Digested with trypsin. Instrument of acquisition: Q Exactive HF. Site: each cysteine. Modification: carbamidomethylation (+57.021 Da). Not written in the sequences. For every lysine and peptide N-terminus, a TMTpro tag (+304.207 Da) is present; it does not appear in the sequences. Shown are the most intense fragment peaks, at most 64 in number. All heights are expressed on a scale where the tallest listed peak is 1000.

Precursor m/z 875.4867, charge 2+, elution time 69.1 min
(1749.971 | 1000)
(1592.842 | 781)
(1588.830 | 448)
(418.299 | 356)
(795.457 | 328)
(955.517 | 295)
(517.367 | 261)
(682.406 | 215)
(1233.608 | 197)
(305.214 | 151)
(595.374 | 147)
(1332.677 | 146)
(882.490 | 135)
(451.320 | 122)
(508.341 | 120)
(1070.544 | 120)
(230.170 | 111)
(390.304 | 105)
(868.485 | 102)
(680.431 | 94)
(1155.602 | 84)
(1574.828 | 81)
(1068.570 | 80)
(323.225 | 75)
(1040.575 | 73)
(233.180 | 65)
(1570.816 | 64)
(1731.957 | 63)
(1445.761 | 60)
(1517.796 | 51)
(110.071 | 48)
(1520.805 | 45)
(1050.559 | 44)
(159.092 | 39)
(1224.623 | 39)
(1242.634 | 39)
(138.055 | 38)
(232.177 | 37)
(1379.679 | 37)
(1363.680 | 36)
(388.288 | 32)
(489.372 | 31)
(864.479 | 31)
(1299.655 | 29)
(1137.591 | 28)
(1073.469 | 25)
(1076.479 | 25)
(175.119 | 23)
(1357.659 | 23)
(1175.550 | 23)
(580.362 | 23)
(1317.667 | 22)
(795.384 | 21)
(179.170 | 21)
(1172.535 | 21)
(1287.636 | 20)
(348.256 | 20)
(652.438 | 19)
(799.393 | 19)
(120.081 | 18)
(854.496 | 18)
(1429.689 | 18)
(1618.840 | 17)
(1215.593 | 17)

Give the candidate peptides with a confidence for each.
LVYDSWSSGK
Match confidence: confident

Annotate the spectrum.
159.09,imm. W
305.21,whole tag
390.30,a1
418.30,b1
451.32,y1
489.37,a2
508.34,y2
517.37,b2
595.37,y3
652.44,a3
680.43,b3
682.41,y4
795.46,b4
854.50,a5
864.48,b5-H2O
868.49,y5
882.49,b5
955.52,y6
1040.58,a6
1050.56,b6-H2O
1068.57,b6
1070.54,y7
1137.59,b7-H2O
1155.60,b7
1215.59,y8-H2O
1224.62,b8-H2O
1233.61,y8
1242.63,b8
1299.66,b9
1332.68,y9
1749.97,parent

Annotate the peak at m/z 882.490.
Peak at m/z 882.490, assigned b5: the first 5 residues (LVYDS), charge 1+.

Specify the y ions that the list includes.
y1, y2, y3, y4, y5, y6, y7, y8 and y9.

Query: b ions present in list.
b1, b2, b3, b4, b5, b6, b7, b8 and b9.

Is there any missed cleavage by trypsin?
No site was missed.